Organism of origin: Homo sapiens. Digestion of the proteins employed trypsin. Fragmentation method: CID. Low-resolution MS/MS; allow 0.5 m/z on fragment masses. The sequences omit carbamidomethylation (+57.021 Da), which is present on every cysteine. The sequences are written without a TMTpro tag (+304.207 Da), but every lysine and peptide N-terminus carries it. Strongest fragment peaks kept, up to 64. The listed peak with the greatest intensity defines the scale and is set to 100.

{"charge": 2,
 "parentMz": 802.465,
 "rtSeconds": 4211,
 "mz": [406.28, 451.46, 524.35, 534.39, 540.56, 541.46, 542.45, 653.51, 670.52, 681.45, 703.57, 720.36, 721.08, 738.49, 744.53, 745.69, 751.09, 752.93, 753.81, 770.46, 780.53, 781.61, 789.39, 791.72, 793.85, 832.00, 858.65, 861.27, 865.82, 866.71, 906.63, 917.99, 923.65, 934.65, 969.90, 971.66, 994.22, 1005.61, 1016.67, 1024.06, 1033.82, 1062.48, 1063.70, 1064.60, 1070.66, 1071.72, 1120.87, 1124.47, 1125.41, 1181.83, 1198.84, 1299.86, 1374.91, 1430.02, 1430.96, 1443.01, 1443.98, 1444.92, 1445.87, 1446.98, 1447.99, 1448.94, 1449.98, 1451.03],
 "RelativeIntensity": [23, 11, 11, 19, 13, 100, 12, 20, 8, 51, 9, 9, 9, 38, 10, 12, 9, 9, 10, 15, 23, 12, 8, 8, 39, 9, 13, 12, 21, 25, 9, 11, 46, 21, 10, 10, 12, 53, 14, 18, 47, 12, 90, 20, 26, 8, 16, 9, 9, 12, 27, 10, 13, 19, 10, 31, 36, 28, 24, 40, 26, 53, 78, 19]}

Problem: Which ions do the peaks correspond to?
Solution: 541.46: y5 | 670.52: y6 | 866.71: y8 | 923.65: y9 | 1070.66: y10 | 1198.84: y11 | 406.28: b1 | 534.39: b2 | 681.45: b3 | 738.49: b4 | 934.65: b6 | 1063.70: b7 | 1430.02: b11 | 653.51: a3 | 906.63: y9-NH3 or a6 | 793.85: precursor-H2O^2+ | 542.45: y5 M+1 | 1064.60: b7 M+1 | 1071.72: y10 M+1 | 1430.96: b11 M+1

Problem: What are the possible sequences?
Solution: {"TQFGPVEGPLVR": 0.99}

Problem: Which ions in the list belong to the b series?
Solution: b1, b2, b3, b4, b6, b7 and b11.